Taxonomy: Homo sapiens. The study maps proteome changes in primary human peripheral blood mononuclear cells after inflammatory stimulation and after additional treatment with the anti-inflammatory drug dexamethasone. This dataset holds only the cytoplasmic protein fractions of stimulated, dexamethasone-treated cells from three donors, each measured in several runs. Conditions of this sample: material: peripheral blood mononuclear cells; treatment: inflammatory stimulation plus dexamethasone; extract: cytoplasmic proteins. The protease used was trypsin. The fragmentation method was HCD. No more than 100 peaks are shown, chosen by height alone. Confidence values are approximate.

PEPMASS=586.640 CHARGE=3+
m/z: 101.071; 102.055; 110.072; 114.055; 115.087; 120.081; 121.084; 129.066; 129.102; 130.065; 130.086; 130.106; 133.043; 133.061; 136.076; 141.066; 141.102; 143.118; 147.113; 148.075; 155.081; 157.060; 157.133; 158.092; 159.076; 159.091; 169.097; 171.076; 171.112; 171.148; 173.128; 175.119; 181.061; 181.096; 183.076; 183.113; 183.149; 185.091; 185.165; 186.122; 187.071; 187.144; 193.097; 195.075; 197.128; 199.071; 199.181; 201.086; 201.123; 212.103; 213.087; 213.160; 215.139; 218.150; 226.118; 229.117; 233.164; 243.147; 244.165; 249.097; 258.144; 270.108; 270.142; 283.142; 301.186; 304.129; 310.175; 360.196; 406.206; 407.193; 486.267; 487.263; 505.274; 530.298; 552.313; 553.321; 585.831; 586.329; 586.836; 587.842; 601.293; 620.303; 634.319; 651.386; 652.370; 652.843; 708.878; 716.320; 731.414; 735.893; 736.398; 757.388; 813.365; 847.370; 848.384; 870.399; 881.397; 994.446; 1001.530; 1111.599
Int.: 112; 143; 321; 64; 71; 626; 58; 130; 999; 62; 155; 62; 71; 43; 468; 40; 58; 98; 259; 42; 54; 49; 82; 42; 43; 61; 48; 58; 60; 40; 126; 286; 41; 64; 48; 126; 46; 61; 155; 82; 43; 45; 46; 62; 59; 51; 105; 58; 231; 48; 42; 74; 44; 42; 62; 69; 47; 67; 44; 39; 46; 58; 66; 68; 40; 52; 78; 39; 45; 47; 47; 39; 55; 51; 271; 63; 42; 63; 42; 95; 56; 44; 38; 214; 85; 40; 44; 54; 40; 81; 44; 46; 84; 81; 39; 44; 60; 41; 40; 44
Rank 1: [Acetyl]-ASSSGSKAEFIVGGKYK 99%
Mods: acetylation on the N-terminus; Elemental formula: C78H124N20O26; Cleavages seen: 10 of 16; Source protein: Casein kinase I isoform alpha (CSNK1A1, P48729); Position in protein: 2-18; Residues the ladder does not order: S4-K7, A8-E9, G13-K15
What each peak is: 102.055 E immonium | 114.055 b1 | 120.081 F immonium | 121.084 F immonium M+1 | 129.102 y1-H2O | 130.086 y1-NH3 | 130.106 y1-H2O M+1 | 136.076 Y immonium | 147.113 y1 | 183.076 b2-H2O | 201.086 b2 | 243.147 GGK internal | 270.108 b3-H2O | 310.175 y2 | 406.206 GGKY internal | 552.313 y5 | 553.321 y5 M+1 | 651.386 y6 | 735.893 y14²⁺ | 736.398 y14²⁺ M+1 | 847.370 b9 | 994.446 b10 | 1111.599 y10